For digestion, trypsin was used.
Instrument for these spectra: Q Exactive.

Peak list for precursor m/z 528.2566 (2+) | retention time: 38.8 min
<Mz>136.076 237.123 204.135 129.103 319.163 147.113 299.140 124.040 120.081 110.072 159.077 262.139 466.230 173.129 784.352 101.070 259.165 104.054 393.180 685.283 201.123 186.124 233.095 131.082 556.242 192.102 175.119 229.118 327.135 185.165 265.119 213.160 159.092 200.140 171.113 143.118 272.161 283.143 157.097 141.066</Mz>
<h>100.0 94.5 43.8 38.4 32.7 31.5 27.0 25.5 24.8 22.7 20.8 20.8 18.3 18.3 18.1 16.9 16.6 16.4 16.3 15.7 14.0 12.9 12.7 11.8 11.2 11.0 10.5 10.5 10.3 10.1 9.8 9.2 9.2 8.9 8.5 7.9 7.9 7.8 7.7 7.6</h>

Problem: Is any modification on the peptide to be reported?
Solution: None.

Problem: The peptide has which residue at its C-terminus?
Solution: That is lysine (K).

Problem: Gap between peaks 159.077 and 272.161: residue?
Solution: Here the gap is 113.084, a match for leucine or isoleucine (L/I) with its residue mass of 113.084.

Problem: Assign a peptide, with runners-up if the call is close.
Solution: TGLVEYMDK
Probability: 99%
Not ruled out: none

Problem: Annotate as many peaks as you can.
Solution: 104.054 -> imm. M, 129.103 -> y1-H2O, 131.082 -> a2, 136.076 -> imm. Y, 141.066 -> b2-H2O, 147.113 -> y1, 159.077 -> b2, 262.139 -> y2, 272.161 -> b3, 393.180 -> y3, 556.242 -> y4, 685.283 -> y5, 784.352 -> y6

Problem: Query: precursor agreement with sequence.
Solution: Theoretical m/z = 528.2575, thus error = -1.8 ppm.